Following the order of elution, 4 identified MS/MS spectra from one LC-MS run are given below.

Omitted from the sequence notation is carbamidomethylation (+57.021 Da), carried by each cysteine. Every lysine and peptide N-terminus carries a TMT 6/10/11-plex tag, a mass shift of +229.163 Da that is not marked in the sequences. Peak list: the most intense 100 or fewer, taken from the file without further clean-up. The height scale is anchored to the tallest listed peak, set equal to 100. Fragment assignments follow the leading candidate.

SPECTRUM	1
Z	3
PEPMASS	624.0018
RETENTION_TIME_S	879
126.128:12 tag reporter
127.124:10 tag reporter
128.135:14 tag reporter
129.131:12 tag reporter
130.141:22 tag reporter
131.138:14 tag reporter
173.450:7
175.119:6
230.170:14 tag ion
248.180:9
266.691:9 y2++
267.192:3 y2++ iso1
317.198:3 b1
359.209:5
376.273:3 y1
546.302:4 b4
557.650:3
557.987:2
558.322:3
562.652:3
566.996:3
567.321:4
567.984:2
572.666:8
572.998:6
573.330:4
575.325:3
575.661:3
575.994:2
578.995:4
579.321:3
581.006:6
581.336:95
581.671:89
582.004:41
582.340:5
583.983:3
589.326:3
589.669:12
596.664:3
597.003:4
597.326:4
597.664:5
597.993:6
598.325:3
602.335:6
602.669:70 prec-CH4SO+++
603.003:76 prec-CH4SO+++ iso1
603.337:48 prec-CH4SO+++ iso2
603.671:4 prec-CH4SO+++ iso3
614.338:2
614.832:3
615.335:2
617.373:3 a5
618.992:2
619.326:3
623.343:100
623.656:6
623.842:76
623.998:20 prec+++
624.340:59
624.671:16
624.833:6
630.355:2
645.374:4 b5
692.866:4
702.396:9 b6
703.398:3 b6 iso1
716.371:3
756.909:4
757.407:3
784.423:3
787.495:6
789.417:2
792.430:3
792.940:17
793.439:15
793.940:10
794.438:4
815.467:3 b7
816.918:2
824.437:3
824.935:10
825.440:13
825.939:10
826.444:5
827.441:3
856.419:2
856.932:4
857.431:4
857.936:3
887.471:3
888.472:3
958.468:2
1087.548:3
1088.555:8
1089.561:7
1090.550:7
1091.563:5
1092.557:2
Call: SATGVGIM[+15.9949]M[+15.9949]NDRK
Probability correct: 0.90
Also possible: none close
Error: -1.0 ppm | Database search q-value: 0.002 | Order taken from the database: A2-G4, M8-D11

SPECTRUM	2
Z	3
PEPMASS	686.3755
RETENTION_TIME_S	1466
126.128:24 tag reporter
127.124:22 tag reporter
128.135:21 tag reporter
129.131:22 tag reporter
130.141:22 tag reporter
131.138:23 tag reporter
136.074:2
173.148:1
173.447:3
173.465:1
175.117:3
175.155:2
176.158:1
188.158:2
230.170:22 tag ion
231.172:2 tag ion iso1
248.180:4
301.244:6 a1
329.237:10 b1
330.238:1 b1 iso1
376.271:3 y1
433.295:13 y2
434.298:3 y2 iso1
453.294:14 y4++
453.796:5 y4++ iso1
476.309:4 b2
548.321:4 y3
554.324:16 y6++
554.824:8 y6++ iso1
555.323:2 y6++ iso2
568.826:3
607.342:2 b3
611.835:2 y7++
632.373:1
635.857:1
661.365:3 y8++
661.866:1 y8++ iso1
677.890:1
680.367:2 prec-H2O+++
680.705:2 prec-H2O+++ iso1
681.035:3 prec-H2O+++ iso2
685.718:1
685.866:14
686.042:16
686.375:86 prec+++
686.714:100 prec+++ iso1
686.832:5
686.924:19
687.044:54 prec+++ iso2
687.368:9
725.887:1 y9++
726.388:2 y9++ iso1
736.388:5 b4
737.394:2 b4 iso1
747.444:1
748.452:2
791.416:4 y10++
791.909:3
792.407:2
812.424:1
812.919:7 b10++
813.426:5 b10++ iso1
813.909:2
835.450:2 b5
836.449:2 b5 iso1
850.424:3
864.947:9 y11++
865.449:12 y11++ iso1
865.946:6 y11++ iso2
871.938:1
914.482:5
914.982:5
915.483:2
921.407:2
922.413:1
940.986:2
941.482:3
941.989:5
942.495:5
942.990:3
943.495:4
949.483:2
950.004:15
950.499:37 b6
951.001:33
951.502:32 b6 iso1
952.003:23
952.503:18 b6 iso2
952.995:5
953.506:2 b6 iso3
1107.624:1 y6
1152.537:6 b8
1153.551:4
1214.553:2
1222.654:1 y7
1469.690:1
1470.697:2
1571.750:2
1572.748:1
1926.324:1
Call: VFMEVDSDKDGK
Probability correct: 0.99
Also possible: none close
Error: -3.5 ppm | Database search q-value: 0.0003 | Order taken from the database: S7-D8

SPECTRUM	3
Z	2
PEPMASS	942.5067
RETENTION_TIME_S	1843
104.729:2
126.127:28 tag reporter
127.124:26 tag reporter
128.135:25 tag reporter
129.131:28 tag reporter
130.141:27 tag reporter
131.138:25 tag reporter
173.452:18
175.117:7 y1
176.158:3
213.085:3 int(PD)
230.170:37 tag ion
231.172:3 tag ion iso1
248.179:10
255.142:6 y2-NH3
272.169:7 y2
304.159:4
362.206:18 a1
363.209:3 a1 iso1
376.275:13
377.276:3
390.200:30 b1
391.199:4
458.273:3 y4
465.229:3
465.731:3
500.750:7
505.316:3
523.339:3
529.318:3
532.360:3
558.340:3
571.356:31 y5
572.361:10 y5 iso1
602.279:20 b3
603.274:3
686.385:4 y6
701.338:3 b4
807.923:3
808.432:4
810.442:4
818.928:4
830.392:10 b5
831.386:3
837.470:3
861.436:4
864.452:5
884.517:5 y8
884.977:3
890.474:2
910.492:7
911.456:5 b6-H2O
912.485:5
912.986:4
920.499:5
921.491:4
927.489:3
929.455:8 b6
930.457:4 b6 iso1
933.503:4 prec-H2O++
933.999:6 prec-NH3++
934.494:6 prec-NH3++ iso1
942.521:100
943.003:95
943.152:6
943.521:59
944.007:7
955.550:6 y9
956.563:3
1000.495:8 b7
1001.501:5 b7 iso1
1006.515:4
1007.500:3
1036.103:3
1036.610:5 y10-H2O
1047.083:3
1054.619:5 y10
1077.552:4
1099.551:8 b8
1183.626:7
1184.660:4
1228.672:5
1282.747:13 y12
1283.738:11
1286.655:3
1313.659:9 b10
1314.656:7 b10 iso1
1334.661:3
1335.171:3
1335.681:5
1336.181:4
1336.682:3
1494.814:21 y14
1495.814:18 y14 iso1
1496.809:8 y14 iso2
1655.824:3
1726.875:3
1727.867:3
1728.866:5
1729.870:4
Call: CPDVEVAVVDISVPR
Probability correct: 0.99
Also possible: none close
Error: -2.0 ppm | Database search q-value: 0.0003 | Order taken from the database: P2-D3, S12-V13

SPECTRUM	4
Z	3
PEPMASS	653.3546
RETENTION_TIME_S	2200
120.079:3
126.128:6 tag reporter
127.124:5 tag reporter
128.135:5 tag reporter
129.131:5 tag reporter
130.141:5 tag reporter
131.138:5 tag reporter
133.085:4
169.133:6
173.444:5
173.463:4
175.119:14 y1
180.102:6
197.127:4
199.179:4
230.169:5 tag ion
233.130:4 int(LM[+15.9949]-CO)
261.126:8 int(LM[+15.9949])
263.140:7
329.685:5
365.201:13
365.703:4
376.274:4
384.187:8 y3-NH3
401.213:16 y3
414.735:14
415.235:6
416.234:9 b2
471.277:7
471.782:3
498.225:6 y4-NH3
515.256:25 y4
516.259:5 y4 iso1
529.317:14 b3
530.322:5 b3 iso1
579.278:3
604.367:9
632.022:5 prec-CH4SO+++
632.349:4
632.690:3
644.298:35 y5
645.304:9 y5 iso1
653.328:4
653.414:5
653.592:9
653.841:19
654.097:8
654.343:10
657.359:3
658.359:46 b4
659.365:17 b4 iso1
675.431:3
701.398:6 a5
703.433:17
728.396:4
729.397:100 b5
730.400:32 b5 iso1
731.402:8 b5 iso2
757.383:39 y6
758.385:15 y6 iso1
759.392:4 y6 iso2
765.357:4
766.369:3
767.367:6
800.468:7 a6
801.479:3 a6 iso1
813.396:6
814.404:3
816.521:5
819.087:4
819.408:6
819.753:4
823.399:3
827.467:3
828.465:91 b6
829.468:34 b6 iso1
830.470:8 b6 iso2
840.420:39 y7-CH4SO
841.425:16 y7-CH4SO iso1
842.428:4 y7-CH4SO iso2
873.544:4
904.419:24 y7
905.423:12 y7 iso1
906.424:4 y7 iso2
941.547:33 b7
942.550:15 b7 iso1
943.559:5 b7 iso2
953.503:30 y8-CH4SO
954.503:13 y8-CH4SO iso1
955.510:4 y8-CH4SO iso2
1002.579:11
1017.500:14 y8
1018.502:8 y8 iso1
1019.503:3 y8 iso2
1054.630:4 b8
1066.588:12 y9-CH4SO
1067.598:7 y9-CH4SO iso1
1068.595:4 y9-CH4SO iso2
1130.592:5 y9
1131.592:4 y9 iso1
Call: DAIEAVLLM[+15.9949]IENPER
Probability correct: 0.99
Also possible: none close
Error: +1.4 ppm | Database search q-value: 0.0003 | Order taken from the database: D1-A2, P13-E14

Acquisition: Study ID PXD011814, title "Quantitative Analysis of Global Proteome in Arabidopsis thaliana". The sample analysed here came from Arabidopsis thaliana. Liquid nitrogen grinding, urea lysis, TCA precipitation, trypsin digestion, TMT 6-plex labelling, high pH RP-HPLC into 18 fractions, nanoLC-MS/MS on Q Exactive with EASY-nLC 1000. Sample details: material: seedling. The proteins had been digested by trypsin. The peptide ions were fragmented by HCD; the mass spectrometer was Q Exactive.